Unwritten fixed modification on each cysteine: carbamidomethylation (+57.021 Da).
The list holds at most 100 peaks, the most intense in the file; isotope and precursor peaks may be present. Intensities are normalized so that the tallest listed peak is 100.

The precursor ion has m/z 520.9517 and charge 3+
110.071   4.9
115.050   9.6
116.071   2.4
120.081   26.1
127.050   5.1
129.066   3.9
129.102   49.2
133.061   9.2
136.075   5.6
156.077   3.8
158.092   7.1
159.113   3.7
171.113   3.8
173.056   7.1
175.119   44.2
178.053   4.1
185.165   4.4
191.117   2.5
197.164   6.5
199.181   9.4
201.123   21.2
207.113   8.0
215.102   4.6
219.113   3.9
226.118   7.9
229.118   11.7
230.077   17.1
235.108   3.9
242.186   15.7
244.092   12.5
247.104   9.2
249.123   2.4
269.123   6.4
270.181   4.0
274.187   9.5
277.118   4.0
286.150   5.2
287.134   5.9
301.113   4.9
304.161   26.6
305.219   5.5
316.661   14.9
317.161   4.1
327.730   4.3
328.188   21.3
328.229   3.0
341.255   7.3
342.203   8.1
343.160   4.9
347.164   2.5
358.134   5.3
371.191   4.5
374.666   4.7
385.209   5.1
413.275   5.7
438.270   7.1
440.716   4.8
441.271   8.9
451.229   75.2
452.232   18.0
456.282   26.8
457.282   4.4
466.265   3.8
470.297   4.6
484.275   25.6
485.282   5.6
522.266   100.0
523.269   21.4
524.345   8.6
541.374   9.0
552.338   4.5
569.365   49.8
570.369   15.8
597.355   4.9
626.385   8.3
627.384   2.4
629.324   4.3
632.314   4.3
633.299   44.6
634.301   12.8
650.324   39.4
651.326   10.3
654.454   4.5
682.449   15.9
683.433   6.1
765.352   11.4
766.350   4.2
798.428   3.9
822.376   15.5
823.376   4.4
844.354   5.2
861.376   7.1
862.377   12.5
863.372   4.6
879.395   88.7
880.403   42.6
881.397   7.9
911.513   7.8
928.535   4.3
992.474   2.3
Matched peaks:
m/z 175.119: y1
m/z 304.161: y2
m/z 451.229: y3
m/z 226.118: y3++
m/z 650.324: y5
m/z 765.352: y6
m/z 822.376: y7
m/z 879.395: y8
m/z 992.474: y9
m/z 242.186: b2
m/z 341.255: b3
m/z 456.282: b4
m/z 569.365: b5
m/z 682.449: b6
m/z 911.513: b9
m/z 158.092: y1-NH3
m/z 286.150: y2-H2O
m/z 287.134: y2-NH3
m/z 632.314: y5-H2O
m/z 633.299: y5-NH3
m/z 316.661: y5-H2O++
m/z 374.666: y6-NH3++
m/z 861.376: y8-H2O
m/z 438.270: b4-H2O
m/z 552.338: b5-NH3
m/z 541.374: a5
m/z 654.454: a6
m/z 115.050: internal-GG
m/z 171.113: internal-IG
m/z 173.056: internal-GD
m/z 191.117: internal-AF-CO
m/z 201.123: internal-DL-CO
m/z 215.102: internal-VD
m/z 219.113: internal-AF
m/z 229.118: internal-DL
m/z 230.077: internal-GGD
m/z 244.092: internal-DQ
m/z 249.123: internal-FE-CO
m/z 277.118: internal-FE
m/z 301.113: internal-GDQ
m/z 328.188: internal-VDL
m/z 342.203: internal-DLI
m/z 343.160: internal-IGGD
m/z 358.134: internal-GGDQ
m/z 441.271: internal-VDLI
m/z 120.081: imm F
m/z 317.161: y5-H2O++ iso1
m/z 452.232: y3 iso1
m/z 457.282: b4 iso1
m/z 570.369: b5 iso1
m/z 634.301: y5-NH3 iso1
m/z 651.326: y5 iso1
m/z 766.350: y6 iso1
m/z 823.376: y7 iso1
m/z 880.403: y8 iso1
Likeliest peptide: LKVDLIGGDQAFER
How sure: almost certain
Runners-up: none
Formula: C69H113N19O22; Calculated monoisotopic mass: 1559.8308 Da; Share of listed intensity explained: 67%; From protein: Small ribosomal subunit protein uS4 (rpsD, A0A9R0NRC1); Location: 15-28; Species: Amycolatopsis mediterranei; Precursor neutral mass: 1559.833 Da; Order not shown by the fragments: L1-K2, Q10-A11

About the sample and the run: The sample comes from Amycolatopsis mediterranei S699. Conditions of this sample: material: cells. Protease for the digest: trypsin. Data were collected on Q Exactive.